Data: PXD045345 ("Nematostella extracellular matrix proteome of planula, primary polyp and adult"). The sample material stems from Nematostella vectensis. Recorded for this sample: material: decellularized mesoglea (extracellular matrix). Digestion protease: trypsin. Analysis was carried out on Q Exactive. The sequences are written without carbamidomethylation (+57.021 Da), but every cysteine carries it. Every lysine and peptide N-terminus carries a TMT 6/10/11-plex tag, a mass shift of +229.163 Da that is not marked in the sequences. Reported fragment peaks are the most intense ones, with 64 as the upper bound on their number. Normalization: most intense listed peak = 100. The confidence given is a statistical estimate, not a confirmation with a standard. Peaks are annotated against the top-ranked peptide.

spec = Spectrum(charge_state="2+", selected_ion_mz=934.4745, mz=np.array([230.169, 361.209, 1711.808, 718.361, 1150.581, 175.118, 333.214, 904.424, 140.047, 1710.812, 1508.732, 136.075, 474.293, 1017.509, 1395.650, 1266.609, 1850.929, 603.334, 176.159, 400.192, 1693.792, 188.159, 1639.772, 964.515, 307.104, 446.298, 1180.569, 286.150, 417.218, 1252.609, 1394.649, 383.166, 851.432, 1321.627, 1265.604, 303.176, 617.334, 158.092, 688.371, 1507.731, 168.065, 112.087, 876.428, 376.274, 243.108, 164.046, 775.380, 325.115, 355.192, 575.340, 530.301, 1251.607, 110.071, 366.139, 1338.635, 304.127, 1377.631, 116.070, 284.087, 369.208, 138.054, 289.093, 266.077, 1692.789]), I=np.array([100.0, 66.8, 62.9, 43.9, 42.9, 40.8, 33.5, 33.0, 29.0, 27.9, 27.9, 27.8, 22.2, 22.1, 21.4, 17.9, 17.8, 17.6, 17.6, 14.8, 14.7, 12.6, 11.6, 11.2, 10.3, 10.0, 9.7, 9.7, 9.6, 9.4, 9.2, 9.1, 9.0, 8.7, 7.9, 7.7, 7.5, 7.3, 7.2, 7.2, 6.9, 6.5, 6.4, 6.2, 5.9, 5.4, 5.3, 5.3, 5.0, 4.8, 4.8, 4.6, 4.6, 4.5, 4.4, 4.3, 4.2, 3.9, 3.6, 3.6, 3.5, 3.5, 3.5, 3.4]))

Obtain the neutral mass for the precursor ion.
Result 1866.934 Da; calc: (m/z − 1.00728) × 2.

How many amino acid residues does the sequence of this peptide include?
It has 14 residues.

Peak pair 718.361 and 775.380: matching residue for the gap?
Gap 57.019: glycine (G), residue mass 57.021.

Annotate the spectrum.
175.118	y1+
303.176	y2+
417.218	y3+
530.301	y4+
617.334	y5+
688.371	y6+
851.432	y7+
964.515	y8+
1150.581	y10+
1265.604	y11+
1394.649	y12+
1507.731	y13+
361.209	b1+
474.293	b2+
603.334	b3+
718.361	b4+
775.380	b5+
904.424	b6+
1017.509	b7+
1180.569	b8+
1251.607	b9+
1338.635	b10+
158.092	y1-NH3+
286.150	y2-NH3+
400.192	y3-NH3+
1377.631	y12-NH3+
333.214	a1+
446.298	a2+
575.340	a3+
876.428	a6+
243.108	int. NQ
112.087	R-NH3 immonium
136.075	Y immonium
230.169	cleaved tag

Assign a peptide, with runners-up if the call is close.
MIEDGEIYASINQR, probability 99%

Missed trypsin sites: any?
No missed cleavages.

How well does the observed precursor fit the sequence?
A theoretical m/z of 934.4747 puts the error at -0.2 ppm.